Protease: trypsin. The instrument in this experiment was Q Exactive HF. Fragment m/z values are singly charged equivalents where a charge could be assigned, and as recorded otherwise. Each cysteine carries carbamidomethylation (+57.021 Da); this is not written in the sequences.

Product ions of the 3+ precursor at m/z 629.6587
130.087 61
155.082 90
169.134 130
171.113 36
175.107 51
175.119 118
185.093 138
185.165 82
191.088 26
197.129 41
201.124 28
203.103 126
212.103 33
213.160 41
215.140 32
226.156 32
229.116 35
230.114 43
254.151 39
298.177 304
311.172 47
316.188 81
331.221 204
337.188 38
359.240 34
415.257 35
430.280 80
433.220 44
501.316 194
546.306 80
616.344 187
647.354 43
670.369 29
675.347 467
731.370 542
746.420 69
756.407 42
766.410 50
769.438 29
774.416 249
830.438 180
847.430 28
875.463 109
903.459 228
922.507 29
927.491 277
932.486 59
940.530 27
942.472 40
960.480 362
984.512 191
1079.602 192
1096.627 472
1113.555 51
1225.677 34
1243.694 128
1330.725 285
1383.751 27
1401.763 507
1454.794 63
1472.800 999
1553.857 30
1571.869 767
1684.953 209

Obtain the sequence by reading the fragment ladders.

In neutral form, the 3+ precursor at m/z 629.6587 has a mass of 1885.954 Da.

The y-ion series, read from the C-terminus, with a start of 19.018 (water plus a proton):
y1 175.119: +156.101 = R
y3 359.240: +184.121 = tentatively A + L/I, order unknown
y4 430.280: +71.040 = A
y5 501.316: +71.036 = A
y6 616.344: +115.028 = D
y7 731.370: +115.026 = D
y8 830.438: +99.068 = V
y9 927.491: +97.053 = P
y10 984.512: +57.021 = G
y11 1113.555: +129.043 = E
Intact peptide (MH+) less the final y ion: 773.41 = an open gap

b ladder, read from the N-terminal end, beginning with a proton (1.007):
b 433.220: +432.213 = an open gap
b 546.306: +113.086 = L/I
b 675.347: +129.041 = E
b 774.416: +99.069 = V
b 903.459: +129.043 = E
b 960.480: +57.021 = G

What the steps support is <gap 432.213>LEVEGPVDDAA<gap 184.121>R; they leave the rest open. Each L may be isoleucine.

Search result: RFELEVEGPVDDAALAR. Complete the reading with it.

432.213: RFE, 432.212 by calculation
184.121: LA, 184.121 by calculation
The peptide's calculated mass is 1885.953 Da.

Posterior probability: 0.99
Ions assigned:
  175.119 y1
  254.151 internal GPV
  359.240 y3
  430.280 y4
  433.220 b3
  501.316 y5
  546.306 b4
  616.344 y6
  647.354 a5
  675.347 b5
  731.370 y7
  746.420 a6
  756.407 b6-H2O
  774.416 b6
  830.438 y8
  875.463 a7
  903.459 b7
  927.491 y9
  932.486 a8
  942.472 b8-H2O
  960.480 b8
  984.512 y10
  1113.555 y11